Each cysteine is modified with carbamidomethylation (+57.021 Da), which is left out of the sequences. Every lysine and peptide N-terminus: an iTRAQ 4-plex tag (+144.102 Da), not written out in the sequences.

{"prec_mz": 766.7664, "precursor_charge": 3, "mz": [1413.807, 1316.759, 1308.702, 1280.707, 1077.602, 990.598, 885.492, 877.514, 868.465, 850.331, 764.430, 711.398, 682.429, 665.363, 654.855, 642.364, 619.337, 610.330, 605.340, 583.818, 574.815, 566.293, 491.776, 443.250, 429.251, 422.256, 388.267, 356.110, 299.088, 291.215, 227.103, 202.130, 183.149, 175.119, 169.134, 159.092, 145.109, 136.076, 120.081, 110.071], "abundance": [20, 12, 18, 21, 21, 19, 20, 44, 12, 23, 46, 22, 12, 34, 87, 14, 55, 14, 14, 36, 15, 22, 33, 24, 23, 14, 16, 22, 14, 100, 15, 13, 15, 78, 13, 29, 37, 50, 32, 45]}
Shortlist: {"GITSRPEPPSAAILVVYLDR": "very strong"}
Modifications: only the fixed ones | Molecular formula: C101[13C]3H172N27[15N]O30 | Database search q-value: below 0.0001 | Protein: Extended synaptotagmin-1 (Esyt1, Q3U7R1) | Location: 457-476 | Organism: Mus musculus | Neutral mass: 2297.277 Da
Labelled peaks:
654.86 b12²⁺
175.12 y1
619.34 b11²⁺
136.08 imm. Y
764.43 y6
877.51 y7
145.11 whole tag
583.82 b10²⁺
665.36 y5
491.78 b8²⁺
443.25 b7²⁺
711.40 b13²⁺
566.29 y4
1280.71 a12
885.49 b7
1413.81 y13
990.60 y8
1308.70 b12
388.27 a3
227.10 PE internal
574.82 b10-H2O²⁺
610.33 b11-H2O²⁺
642.36 b5-NH3
202.13 b1
868.47 b7-NH3
1316.76 y12

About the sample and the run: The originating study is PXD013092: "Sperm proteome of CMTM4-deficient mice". The sample was taken from Mus musculus. Recorded for this sample: material: sperm; itraq mix: Cmtm4 knockout and wild type. The enzyme used for digestion was trypsin. Measured on Q Exactive.